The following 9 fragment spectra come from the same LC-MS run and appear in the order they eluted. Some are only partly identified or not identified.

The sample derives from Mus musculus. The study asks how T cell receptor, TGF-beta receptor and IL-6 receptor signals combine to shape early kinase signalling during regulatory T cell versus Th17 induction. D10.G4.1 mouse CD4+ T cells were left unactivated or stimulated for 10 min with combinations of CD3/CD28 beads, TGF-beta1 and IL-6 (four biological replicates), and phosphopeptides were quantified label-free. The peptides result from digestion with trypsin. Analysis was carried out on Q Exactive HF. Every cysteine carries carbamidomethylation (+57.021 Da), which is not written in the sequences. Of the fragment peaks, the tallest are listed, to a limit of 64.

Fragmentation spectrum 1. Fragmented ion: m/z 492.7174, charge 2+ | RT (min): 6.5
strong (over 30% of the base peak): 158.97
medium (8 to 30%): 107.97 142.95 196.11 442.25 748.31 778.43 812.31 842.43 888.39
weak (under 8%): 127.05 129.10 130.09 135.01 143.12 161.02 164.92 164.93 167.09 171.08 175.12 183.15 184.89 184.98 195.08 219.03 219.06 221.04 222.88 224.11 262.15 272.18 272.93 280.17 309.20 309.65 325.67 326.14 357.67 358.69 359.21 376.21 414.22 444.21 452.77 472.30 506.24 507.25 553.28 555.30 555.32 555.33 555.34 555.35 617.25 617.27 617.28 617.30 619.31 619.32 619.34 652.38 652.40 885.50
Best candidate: TS(ph)PIM(ox)SPR
Probability: 0.80
Could also be: T(ph)SPIM(ox)SPR - 0.10
The site of the modification is ambiguous.
From protein: Nuclear factor of activated T-cells, cytoplasmic 2 (Nfatc2, Q60591)
Matched peaks, taking the likeliest candidate: 175.12 y1; 272.18 y2; 359.21 y3; 506.24 y4; 619.32 y5; 358.69 y6^2; 442.25 y4-CH4SO; 555.33 y5-CH4SO; 652.38 y6-CH4SO; 171.08 b2-H3PO4

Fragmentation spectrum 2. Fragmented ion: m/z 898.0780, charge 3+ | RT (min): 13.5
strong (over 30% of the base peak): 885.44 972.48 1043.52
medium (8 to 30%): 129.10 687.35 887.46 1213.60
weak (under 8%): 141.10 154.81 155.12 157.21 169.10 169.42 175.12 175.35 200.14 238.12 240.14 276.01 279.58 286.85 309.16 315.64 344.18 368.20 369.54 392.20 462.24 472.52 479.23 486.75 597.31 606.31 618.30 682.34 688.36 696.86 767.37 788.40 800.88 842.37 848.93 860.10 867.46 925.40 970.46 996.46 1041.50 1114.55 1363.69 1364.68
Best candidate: AKPAAQSEEETATS(ph)PAASPTPQSAER
Probability: 0.80
Could also be: AKPAAQSEEETAT(ph)SPAASPTPQSAER - 0.10
The site of the modification is ambiguous.
From protein: Eukaryotic translation initiation factor 3 subunit B (Eif3b, Q8JZQ9)
Matched peaks, taking the likeliest candidate: 175.12 y1; 462.24 y4; 687.35 y6; 344.18 y6^2; 788.40 y7; 885.44 y8; 972.48 y9; 486.75 y9^2; 1043.52 y10; 1114.55 y11; 606.31 y12^2; 200.14 b2; 392.20 b8^2; 1041.50 b10; 1213.60 b12; 867.46 y8-H2O; 597.31 y12-H2O^2; 141.10 PA-CO internal; 169.10 PA internal; 240.14 PAA internal

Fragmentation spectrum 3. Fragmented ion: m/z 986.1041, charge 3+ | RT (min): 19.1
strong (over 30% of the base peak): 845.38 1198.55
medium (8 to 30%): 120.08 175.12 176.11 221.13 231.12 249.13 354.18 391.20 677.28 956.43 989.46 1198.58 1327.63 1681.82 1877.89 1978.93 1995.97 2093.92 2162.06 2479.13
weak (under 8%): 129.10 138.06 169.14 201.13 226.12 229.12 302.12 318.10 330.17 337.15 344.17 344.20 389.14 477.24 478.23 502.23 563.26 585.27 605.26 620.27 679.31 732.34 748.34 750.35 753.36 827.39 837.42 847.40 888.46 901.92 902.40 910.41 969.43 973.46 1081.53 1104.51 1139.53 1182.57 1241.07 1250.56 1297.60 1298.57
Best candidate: FTIDSDAISASS(ph)PEKEPQQPAGGGDTDR
Probability: 0.60
Could also be: FTIDSDAISAS(ph)SPEKEPQQPAGGGDTDR - 0.15; FTIDSDAIS(ph)ASSPEKEPQQPAGGGDTDR - 0.10
The site of the modification is ambiguous.
From protein: Rho guanine nucleotide exchange factor TIAM1 (Tiam1, Q60610)
Matched peaks, taking the likeliest candidate: 175.12 y1; 391.20 y3; 563.26 y5; 620.27 y6; 677.28 y7; 748.34 y8; 845.38 y9; 1198.55 y12; 2093.92 y20; 249.13 b2; 477.24 b4; 679.31 b6; 750.35 b7; 478.23 y10-H2O^2; 231.12 b2-H2O; 344.20 b3-H2O; 732.34 b7-H2O; 221.13 a2; 201.13 IS internal; 229.12 ID internal; 318.10 DSD internal; 354.18 PQQ internal; 120.08 imm(F)

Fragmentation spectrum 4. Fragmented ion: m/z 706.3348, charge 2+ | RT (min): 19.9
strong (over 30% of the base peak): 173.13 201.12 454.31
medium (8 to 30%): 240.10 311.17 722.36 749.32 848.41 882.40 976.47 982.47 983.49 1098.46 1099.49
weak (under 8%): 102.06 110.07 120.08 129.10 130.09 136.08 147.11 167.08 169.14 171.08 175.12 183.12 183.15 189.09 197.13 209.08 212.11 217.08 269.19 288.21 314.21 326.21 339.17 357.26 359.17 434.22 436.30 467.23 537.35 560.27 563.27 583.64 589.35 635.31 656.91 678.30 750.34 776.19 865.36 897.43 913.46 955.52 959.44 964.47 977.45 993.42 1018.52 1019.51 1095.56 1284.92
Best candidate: SLLSECST(ph)PPIK
Probability: 0.70
Could also be: SLLSECS(ph)TPPIK - 0.25
The site of the modification is ambiguous.
From protein: Serine/threonine-protein kinase haspin (Haspin, Q9Z0R0)
Matched peaks, taking the likeliest candidate: 147.11 y1; 357.26 y3; 454.31 y4; 635.31 y5; 722.36 y6; 882.40 y7; 1098.46 y9; 201.12 b2; 314.21 b3; 129.10 y1-H2O; 130.09 y1-NH3; 537.35 y5-H3PO4; 865.36 y7-NH3; 913.46 y8-H3PO4; 993.42 y8-H2O; 183.12 b2-H2O; 173.13 a2; 189.09 SE-CO internal; 217.08 SE internal; 102.06 imm(E)

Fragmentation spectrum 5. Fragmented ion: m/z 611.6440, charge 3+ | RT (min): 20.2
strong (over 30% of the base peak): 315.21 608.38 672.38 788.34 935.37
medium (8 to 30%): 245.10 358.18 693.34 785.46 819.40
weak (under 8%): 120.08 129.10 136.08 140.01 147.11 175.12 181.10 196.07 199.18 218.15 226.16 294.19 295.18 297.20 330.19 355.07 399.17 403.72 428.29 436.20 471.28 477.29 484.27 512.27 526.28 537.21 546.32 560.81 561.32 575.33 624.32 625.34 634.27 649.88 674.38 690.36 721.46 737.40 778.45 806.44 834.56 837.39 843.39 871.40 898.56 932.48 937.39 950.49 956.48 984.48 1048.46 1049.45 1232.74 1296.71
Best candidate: GSS(ph)PKPPGM(ox)ILPM(ox)IPAK
Probability: 0.85
Could also be: GS(ph)SPKPPGM(ox)ILPM(ox)IPAK - 0.15
The site of the modification is ambiguous.
Mass error: +6.8 ppm
From protein: SH3 and PX domain-containing protein 2B (Sh3pxd2b, A2AAY5)
Matched peaks, taking the likeliest candidate: 147.11 y1; 218.15 y2; 315.21 y3; 428.29 y4; 575.33 y5; 672.38 y6; 785.46 y7; 898.56 y8; 1296.71 y12; 537.21 b5; 788.34 b8; 935.37 b9; 1048.46 b10; 129.10 y1-H2O; 608.38 y6-CH4SO; 721.46 y7-CH4SO; 690.36 b8-H3PO4; 837.39 b9-H3PO4; 950.49 b10-H3PO4; 245.10 PM(ox) internal; 358.18 LPM(ox) internal; 399.17 PPGM(ox) internal; 624.32 PKPPGM(ox) internal; 625.34 PPGM(ox)IL internal

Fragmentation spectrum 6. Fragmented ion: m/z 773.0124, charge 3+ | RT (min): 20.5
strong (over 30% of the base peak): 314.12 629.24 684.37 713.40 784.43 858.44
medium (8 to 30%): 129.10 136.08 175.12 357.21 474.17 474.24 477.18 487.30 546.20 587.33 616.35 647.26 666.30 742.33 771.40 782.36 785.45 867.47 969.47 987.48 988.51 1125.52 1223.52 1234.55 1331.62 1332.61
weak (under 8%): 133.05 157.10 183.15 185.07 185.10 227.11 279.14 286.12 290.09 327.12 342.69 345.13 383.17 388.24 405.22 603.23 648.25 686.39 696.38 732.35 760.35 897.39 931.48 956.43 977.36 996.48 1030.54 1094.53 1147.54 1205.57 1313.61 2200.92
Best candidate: KAYS(ph)FCGTVEYM(ox)APEVVNR
Probability: 0.80
Could also be: KAYSFCGT(ph)VEYM(ox)APEVVNR - 0.10
The site of the modification is ambiguous.
Matched peaks, taking the likeliest candidate: 175.12 y1; 388.24 y3; 487.30 y4; 616.35 y5; 713.40 y6; 784.43 y7; 931.48 y8; 1094.53 y9; 696.38 y6-NH3; 867.47 y8-CH4SO; 1030.54 y9-CH4SO; 1205.57 y10-H2O; 732.35 y13-NH3^2; 897.39 b8-H3PO4; 977.36 b8-H2O; 996.48 b9-H3PO4; 1125.52 b10-H3PO4; 603.23 b10-H2O^2; 133.05 imm(C(cam)); 136.08 imm(Y)

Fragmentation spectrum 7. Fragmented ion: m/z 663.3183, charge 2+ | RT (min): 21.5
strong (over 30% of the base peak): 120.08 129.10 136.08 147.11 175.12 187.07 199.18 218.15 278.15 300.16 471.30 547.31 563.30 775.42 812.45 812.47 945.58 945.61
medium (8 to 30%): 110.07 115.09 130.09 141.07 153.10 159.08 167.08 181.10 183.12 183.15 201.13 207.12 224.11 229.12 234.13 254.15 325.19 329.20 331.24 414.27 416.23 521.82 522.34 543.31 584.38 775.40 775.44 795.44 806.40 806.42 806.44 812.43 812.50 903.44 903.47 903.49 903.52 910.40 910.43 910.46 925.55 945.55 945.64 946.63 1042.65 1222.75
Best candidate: AALS(ph)PGSVFSPGR
Probability: 0.90
Could also be: nothing close
Mass error: +3.3 ppm
From protein: Kinase (Itpkb, B2RXC2)
Matched peaks: 175.12 y1; 329.20 y3; 416.23 y4; 563.30 y5; 806.42 y8; 903.47 y9; 910.40 b9; 325.19 b4-H3PO4; 812.43 b9-H3PO4; 115.09 a2; 120.08 imm(F)

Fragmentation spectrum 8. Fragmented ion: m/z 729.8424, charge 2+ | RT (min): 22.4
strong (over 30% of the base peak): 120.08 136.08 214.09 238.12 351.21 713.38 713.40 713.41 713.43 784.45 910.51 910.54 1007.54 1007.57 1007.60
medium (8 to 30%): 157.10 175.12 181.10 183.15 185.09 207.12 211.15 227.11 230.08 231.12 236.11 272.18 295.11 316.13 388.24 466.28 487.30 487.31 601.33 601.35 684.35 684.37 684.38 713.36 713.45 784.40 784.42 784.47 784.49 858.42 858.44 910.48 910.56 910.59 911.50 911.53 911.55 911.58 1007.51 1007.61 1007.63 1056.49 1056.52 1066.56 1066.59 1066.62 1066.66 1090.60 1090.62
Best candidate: FM(ox)SS(ph)PVLSELPR
Probability: 0.60
Could also be: FM(ox)S(ph)SPVLSELPR - 0.30
The site of the modification is ambiguous.
From protein: Proline-rich protein 5-like (Prr5l, A2AVJ5)
Matched peaks, taking the likeliest candidate: 175.12 y1; 601.33 y5; 910.54 y8; 295.11 b2; 1066.59 y10-H3PO4; 120.08 imm(F)

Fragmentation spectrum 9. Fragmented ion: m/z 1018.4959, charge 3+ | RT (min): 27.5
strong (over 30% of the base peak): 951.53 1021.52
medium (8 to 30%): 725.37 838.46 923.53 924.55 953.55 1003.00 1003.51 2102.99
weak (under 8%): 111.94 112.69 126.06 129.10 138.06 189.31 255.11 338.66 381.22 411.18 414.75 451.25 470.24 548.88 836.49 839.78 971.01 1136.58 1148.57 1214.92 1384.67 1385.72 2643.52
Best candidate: DRPAAVDLLPPM(ox)S(ph)PLTFDPVSEEVYAK
Probability: 0.60
Could also be: something unlisted - 0.40
Matched peaks: 381.22 y3; 1021.52 y9; 1384.67 y12; 725.37 b7; 951.53 b9; 1003.51 y9-H2O; 1003.00 y18-H3PO4^2; 255.11 b2-NH3